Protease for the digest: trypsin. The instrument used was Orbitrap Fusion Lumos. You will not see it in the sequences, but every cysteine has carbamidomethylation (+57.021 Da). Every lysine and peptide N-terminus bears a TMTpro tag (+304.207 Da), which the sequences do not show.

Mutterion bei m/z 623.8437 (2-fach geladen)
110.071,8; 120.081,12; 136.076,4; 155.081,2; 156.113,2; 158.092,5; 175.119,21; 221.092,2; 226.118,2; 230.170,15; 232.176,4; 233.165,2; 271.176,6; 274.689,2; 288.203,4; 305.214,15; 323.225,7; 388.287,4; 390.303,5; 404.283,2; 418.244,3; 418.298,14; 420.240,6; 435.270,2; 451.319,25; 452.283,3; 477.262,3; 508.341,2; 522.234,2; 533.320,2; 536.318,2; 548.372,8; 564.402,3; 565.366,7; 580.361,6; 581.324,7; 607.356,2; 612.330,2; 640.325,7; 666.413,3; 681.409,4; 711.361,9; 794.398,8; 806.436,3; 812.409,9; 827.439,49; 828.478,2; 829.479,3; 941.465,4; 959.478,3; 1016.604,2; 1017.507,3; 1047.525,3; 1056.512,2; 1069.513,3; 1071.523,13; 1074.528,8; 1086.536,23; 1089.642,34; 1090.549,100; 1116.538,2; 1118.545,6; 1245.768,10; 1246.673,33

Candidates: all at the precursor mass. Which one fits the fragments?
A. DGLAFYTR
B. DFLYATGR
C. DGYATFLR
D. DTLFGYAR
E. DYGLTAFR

DGYATFLR, labeled C. Per candidate, the matched b and y ions number 4 for A, 3 for B, 12 for C, 3 for D and 5 for E.

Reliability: 99%
Fragment matches:
F immonium 120.08
Y immonium 136.08
y1-NH3 158.09
y1 175.12
y2-NH3 271.18
y2 288.20
intact tag 305.21
y3-NH3 418.24
b1 420.24
y3 435.27
b2 477.26
y4 536.32
y5 607.36
a3 612.33
b3 640.33
b4 711.36
b5-H2O 794.40
b5 812.41
y7 827.44
b6-H2O 941.47
b6 959.48
p 1246.67